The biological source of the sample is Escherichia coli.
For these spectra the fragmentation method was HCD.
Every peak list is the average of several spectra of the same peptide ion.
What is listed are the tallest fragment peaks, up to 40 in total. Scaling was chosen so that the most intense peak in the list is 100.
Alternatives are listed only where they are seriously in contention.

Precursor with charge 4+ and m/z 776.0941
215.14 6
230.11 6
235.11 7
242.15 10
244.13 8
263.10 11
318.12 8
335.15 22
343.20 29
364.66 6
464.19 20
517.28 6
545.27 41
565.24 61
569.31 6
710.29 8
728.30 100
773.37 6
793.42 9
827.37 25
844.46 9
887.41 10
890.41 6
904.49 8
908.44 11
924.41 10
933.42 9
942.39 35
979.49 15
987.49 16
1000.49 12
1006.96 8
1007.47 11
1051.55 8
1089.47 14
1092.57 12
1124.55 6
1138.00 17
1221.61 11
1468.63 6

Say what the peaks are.
y2 +C[+57.0215]R 335.15, y3 +E 464.19, y4 +T 565.24, y5 +Y 728.30, y5^2 364.66, y6 +V 827.37, y7 +D 942.39, y8 +F 1089.47, b2 +KD 244.13, b5 +AMV 545.27, b7 +PM 773.37, b9 +GG 887.41, b10 +L 1000.49, b17^2 933.42, b18^2 +F 1006.96, b20^2 +FD 1138.00, y2-NH3 318.12, y5-H2O 710.29, a5 517.28, int(SF) 235.11, int(FD) 263.10, int(PMGGLL) 569.31, b18^2 isotope 1007.47

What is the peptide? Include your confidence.
1. KDAMVPMGGLLC[+57.0215]M[+15.9949]KDDSFFDVYTEC[+57.0215]R 0.99